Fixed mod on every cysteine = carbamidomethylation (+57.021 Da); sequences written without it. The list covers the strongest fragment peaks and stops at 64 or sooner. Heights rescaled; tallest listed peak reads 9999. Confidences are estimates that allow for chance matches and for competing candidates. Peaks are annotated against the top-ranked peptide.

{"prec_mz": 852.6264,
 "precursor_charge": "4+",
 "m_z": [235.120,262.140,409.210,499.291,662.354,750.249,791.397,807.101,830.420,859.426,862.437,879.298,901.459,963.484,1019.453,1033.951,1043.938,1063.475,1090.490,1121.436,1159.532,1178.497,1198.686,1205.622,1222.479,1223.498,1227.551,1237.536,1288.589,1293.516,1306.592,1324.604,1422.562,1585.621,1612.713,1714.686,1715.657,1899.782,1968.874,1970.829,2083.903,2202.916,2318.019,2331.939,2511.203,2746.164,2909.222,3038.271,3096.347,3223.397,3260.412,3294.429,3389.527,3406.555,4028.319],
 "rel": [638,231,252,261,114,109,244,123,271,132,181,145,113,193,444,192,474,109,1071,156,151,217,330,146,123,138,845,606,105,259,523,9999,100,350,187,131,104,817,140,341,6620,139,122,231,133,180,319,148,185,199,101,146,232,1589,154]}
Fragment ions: nothing assigned
Top hit: no confident match
Observed mass: 3406.476 Da

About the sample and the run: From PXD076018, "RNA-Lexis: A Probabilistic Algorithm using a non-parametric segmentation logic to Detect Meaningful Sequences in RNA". The sample under study is from Homo sapiens. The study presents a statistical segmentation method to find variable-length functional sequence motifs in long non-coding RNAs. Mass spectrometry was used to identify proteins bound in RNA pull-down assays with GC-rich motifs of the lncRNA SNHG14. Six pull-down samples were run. Enzyme: trypsin. Measured on Orbitrap Exploris 480. Multiply charged fragments may be listed at their singly charged m/z, since the data were charge-deconvoluted.